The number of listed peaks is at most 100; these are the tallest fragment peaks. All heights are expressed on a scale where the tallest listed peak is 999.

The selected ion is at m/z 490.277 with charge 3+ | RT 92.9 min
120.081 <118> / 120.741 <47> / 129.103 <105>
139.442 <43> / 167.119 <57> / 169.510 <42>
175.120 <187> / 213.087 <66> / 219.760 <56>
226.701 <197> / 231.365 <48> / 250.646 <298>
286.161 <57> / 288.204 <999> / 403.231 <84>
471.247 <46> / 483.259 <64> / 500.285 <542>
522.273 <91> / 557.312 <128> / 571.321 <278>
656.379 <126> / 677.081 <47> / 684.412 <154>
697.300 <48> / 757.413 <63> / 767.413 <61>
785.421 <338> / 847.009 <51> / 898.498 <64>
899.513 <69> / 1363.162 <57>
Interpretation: KWLEVEIAPDIR
Match confidence: very strong, 99%
PTMs: none; Formula: C68H109N17O19; Theoretical neutral mass: 1467.8086 Da; Share of listed intensity explained: 75%; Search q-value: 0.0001; Protein match: Protein RRP5 homolog (PDCD11, Q14690); Measured neutral mass: 1467.809 Da; Order taken from the database: K1-E4
Assignments: {"y1": 175.120, "PD internal": 213.087, "y4++": 250.646, "y5++": 286.161, "y2": 288.204, "y3": 403.231, "LEVE internal": 471.247, "y4-NH3": 483.259, "y4": 500.285, "b4": 557.312, "y5": 571.321, "b5": 656.379, "y6": 684.412, "b6-H2O": 767.413, "b6": 785.421, "b7": 898.498}

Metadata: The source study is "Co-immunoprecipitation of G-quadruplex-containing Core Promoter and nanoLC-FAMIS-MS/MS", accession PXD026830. The sample under study is from Homo sapiens. Sample conditions: strain: HEK293T; material: nuclear extract; extract: pull-down with biotinylated G4-containing core promoter DNA; treatment: vehicle (DMSO). Protease for the digest: trypsin. Acquisition: HCD on Orbitrap Exploris 480.